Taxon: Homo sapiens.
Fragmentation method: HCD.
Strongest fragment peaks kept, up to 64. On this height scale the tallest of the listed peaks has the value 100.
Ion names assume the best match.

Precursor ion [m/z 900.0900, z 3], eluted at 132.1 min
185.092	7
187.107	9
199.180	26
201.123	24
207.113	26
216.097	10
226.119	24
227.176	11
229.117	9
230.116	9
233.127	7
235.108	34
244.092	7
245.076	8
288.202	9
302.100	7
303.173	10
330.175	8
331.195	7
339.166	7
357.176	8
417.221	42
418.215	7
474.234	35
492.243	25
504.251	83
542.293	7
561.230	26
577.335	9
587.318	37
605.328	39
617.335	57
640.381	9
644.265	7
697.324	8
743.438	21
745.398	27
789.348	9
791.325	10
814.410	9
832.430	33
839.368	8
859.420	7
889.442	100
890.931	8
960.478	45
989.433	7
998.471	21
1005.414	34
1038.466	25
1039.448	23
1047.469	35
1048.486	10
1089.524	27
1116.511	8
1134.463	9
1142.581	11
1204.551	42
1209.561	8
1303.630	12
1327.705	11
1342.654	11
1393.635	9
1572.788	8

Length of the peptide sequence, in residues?
It contains 26 residues.

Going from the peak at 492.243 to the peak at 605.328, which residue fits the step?
The peaks are 113.085 apart, matching leucine or isoleucine (L/I) with residue mass 113.084.

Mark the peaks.
303.173	y2 +QR
417.221	y4 +GG
504.251	y5 +S
617.335	y6 +L
745.398	y7 +Q
832.430	y8 +S
889.442	y9 +G
960.478	y10 +A
1089.524	y11 +E
1204.551	y12 +D
1303.630	y13 +V
1047.469	y20^2+
235.108	b2 +SF
492.243	b5 +ISG
605.328	b6 +L
814.410	y8-H2O
1038.466	y20-H2O^2+
330.175	b3-H2O
474.234	b5-H2O
587.318	b6-H2O
207.113	a2
577.335	a6
201.123	int. IS
216.097	int. SQ
226.119	int. PQ
229.117	int. EV
245.076	int. DE
561.230	int. PQGYD

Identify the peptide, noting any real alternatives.
1) SFISGLPQGYDTEVDEAGSQLSGGQR (0.99)